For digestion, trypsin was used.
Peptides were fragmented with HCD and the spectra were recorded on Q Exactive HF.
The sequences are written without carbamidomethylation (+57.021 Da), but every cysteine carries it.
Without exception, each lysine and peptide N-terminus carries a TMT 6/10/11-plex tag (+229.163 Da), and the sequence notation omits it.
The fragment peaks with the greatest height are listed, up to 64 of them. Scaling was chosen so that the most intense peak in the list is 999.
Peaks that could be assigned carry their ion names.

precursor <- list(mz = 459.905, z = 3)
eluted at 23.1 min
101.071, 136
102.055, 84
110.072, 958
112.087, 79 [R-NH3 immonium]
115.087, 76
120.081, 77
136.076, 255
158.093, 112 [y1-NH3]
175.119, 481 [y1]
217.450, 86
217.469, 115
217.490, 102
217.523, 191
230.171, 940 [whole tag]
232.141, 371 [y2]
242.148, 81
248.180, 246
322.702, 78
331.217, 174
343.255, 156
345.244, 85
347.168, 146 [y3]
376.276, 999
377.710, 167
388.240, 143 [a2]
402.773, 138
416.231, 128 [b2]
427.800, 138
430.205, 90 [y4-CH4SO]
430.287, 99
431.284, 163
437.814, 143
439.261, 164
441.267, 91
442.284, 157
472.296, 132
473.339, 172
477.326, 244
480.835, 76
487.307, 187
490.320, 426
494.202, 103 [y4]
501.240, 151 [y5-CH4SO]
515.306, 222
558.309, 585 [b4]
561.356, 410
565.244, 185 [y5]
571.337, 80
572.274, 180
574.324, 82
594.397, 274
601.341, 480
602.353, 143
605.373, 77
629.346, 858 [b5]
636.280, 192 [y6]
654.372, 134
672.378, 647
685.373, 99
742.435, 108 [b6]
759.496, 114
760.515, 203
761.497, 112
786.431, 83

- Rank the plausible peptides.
  DAAAALAAM(ox)N(deam)GR (high)

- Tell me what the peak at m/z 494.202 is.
  Ion: y4. m/z: 494.202. Corresponds to the last 4 residues (MNGR), charge 1+.

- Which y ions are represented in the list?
  y1, y2, y3, y4, y5 and y6.

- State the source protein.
  Nucleolysin TIAR (Tial1, A0A9K3Y710), residues 77 to 88.